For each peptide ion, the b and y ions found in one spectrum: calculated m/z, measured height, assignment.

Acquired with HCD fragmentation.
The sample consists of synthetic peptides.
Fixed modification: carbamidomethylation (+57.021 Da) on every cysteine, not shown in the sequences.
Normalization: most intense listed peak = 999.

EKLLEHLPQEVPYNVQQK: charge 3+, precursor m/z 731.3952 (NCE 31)
<147.113, 27> "y1+"
<258.145, 77> "b2+"
<275.171, 27> "y2+"
<371.229, 60> "b3+"
<403.230, 64> "y3+"
<438.732, 311> "y7++"
<480.779, 8> "b8++"
<484.313, 21> "b4+"
<488.267, 29> "y8++"
<502.298, 55> "y4+"
<544.809, 54> "b9++"
<552.788, 12> "y9++"
<609.330, 214> "b10++"
<616.341, 119> "y5+"
<658.864, 106> "b11++"
<665.344, 85> "y11++"
<707.390, 7> "b12++"
<750.414, 67> "b6+"
<779.405, 94> "y6+"
<790.415, 11> "y13++"
<863.499, 189> "b7+"
<876.457, 999> "y7+"
<911.478, 12> "y15++"
<959.507, 9> "b16++"
<968.020, 51> "y16++"
<975.526, 90> "y8+"
<1104.568, 56> "y9+"
<1217.652, 59> "b10+"
<1316.721, 49> "b11+"
<1329.680, 92> "y11+"

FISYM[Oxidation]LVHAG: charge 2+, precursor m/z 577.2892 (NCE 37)
<147.076, 34> "y2+"
<261.160, 185> "b2+"
<284.135, 999> "y3+"
<348.192, 48> "b3+"
<383.204, 186> "y4+"
<403.697, 20> "y7++"
<496.288, 79> "y5+"
<643.323, 110> "y6+"
<806.387, 68> "y7+"
<893.419, 159> "y8+"
<1006.503, 27> "y9+"

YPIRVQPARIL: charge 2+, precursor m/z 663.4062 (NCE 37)
<132.102, 100> "y1+"
<245.186, 179> "y2+"
<261.123, 176> "b2+"
<476.806, 177> "y8++"
<530.309, 220> "b4+"
<541.317, 999> "b9++"
<569.377, 622> "y5+"
<581.875, 220> "y10++"
<697.436, 352> "y6+"
<757.436, 526> "b6+"
<796.504, 615> "y7+"
<925.525, 151> "b8+"

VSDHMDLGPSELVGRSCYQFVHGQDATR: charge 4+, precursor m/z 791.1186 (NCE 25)
<175.119, 225> "y1+"
<347.204, 269> "y3+"
<392.688, 702> "y7++"
<439.194, 302> "b4+"
<442.223, 131> "y8++"
<462.231, 112> "y4+"
<570.234, 288> "b5+"
<584.751, 93> "b11++"
<590.289, 79> "y5+"
<641.293, 149> "b12++"
<647.311, 754> "y6+"
<661.318, 70> "y11++"
<665.327, 141> "y17+++"
<685.261, 267> "b6+"
<711.323, 132> "b19+++"
<737.352, 75> "y19+++"
<769.703, 353> "y20+++"
<784.370, 999> "y7+"
<788.710, 737> "y21+++"
<797.388, 103> "b15++"
<798.345, 273> "b7+"
<826.405, 471> "y22+++"
<839.055, 151> "b22+++"
<855.367, 160> "b8+"
<864.747, 467> "y23+++"
<883.438, 206> "y8+"
<891.410, 159> "y15++"
<908.427, 429> "y24+++"
<939.090, 159> "b25+++"
<940.945, 146> "y16++"
<954.113, 117> "y25+++"
<992.456, 200> "y26+++"
<996.452, 117> "b27+++"
<997.487, 108> "y17++"
<1002.451, 248> "b18++"
<1021.466, 138> "y27+++"
<1030.506, 180> "y9+"
<1066.480, 399> "b19++"
<1105.524, 93> "y19++"
<1140.015, 242> "b20++"
<1189.549, 231> "b21++"

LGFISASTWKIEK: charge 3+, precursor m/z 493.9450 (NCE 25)
<147.113, 58> "y1+"
<171.113, 201> "b2+"
<276.155, 28> "y2+"
<318.181, 166> "b3+"
<352.211, 9> "y5++"
<389.239, 26> "y3+"
<402.734, 15> "y6++"
<431.265, 19> "b4+"
<446.250, 49> "y7++"
<481.769, 69> "y8++"
<517.334, 25> "y4+"
<525.285, 613> "y9++"
<546.298, 6> "b10++"
<581.827, 431> "y10++"
<589.334, 11> "b6+"
<655.361, 450> "y11++"
<683.872, 999> "y12++"
<703.414, 34> "y5+"
<804.461, 29> "y6+"
<891.493, 62> "y7+"
<962.531, 38> "y8+"
<1049.563, 111> "y9+"
<1091.588, 12> "b10+"
<1162.647, 11> "y10+"

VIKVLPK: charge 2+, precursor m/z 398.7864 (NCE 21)
<147.113, 67> "y1+"
<213.160, 287> "b2+"
<244.166, 196> "y2+"
<292.710, 188> "y5++"
<325.734, 9> "b6++"
<341.255, 73> "b3+"
<349.252, 163> "y6++"
<357.250, 60> "y3+"
<440.323, 39> "b4+"
<456.318, 156> "y4+"
<553.407, 99> "b5+"
<584.413, 999> "y5+"
<650.460, 34> "b6+"
<697.497, 175> "y6+"

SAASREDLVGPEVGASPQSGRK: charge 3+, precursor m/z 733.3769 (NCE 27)
<147.113, 23> "y1+"
<159.076, 45> "b2+"
<230.114, 17> "b3+"
<336.693, 290> "y6++"
<359.162, 14> "b7++"
<360.235, 27> "y3+"
<380.209, 205> "y7++"
<415.728, 80> "y8++"
<444.238, 248> "y9++"
<447.267, 64> "y4+"
<465.238, 21> "b9++"
<473.247, 17> "b5+"
<493.773, 230> "y10++"
<542.275, 69> "b11++"
<558.294, 19> "y11++"
<575.326, 26> "y5+"
<602.289, 25> "b6+"
<606.820, 696> "y12++"
<635.331, 669> "y13++"
<656.331, 135> "b13++"
<672.379, 670> "y6+"
<684.841, 247> "b14++"
<717.316, 156> "b7+"
<720.360, 90> "b15++"
<741.407, 123> "y15++"
<759.411, 434> "y7+"
<763.876, 47> "b16++"
<887.469, 994> "y9+"
<929.469, 999> "b9+"
<986.490, 633> "b10+"
<1020.527, 36> "y20++"
<1026.509, 27> "b21++"
<1115.580, 70> "y11+"
<1212.585, 270> "b12+"
<1269.655, 101> "y13+"
<1311.654, 68> "b13+"
<1368.675, 34> "b14+"
<1439.713, 35> "b15+"
<1526.745, 43> "b16+"

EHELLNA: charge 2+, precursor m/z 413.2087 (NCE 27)
<204.098, 205> "y2+"
<267.109, 276> "b2+"
<396.151, 550> "b3+"
<509.235, 999> "b4+"
<622.320, 405> "b5+"
<736.362, 128> "b6+"

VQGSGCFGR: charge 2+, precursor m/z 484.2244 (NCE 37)
<175.119, 113> "y1+"
<228.134, 67> "b2+"
<232.140, 66> "y2+"
<379.209, 76> "y3+"
<596.261, 140> "y5+"
<683.293, 138> "y6+"
<740.314, 999> "y7+"
<868.373, 146> "y8+"

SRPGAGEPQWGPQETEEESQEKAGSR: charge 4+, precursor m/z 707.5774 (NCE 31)
<175.119, 43> "y1+"
<244.140, 159> "b2+"
<259.656, 18> "y5++"
<262.151, 18> "y2+"
<263.640, 7> "b6++"
<319.172, 109> "y3+"
<324.177, 9> "y6++"
<328.162, 62> "b7++"
<376.688, 70> "b8++"
<388.206, 6> "y7++"
<390.210, 142> "y4+"
<398.215, 9> "b4+"
<431.723, 101> "y8++"
<440.717, 165> "b9++"
<496.244, 53> "y9++"
<518.305, 100> "y5+"
<526.273, 100> "b6+"
<533.757, 150> "b10++"
<560.765, 64> "y10++"
<562.268, 255> "b11++"
<568.927, 510> "y15+++"
<587.934, 135> "y16+++"
<610.794, 14> "b12++"
<625.286, 88> "y11++"
<647.347, 62> "y6+"
<649.961, 107> "y17+++"
<655.316, 998> "b7+"
<674.823, 11> "b13++"
<675.810, 271> "y12++"
<724.998, 188> "y19+++"
<739.345, 11> "b14++"
<740.332, 265> "y13++"
<752.369, 41> "b8+"
<775.406, 41> "y7+"
<804.361, 120> "y14++"
<852.887, 736> "y15++"
<854.390, 58> "b16++"
<862.056, 14> "y24+++"
<862.438, 150> "y8+"
<880.427, 601> "b9+"
<881.398, 999> "y16++"
<974.438, 377> "y17++"
<991.480, 72> "y9+"
<1066.506, 119> "b10+"
<1086.993, 22> "y19++"
<1120.523, 66> "y10+"
<1123.528, 152> "b11+"
<1249.566, 52> "y11+"
<1350.613, 67> "y12+"
<1479.656, 47> "y13+"
<1607.714, 9> "y14+"

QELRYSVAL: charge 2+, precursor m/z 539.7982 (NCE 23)
<132.102, 556> "y1+"
<203.139, 999> "y2+"
<258.108, 120> "b2+"
<302.207, 45> "y3+"
<371.193, 15> "b3+"
<389.198, 137> "b6++"
<389.239, 14> "y4+"
<438.732, 340> "b7++"
<474.251, 703> "b8++"
<527.294, 35> "b4+"
<552.303, 17> "y5+"
<708.404, 60> "y6+"
<777.389, 191> "b6+"
<821.488, 264> "y7+"
<876.457, 901> "b7+"
<947.495, 503> "b8+"
<950.531, 51> "y8+"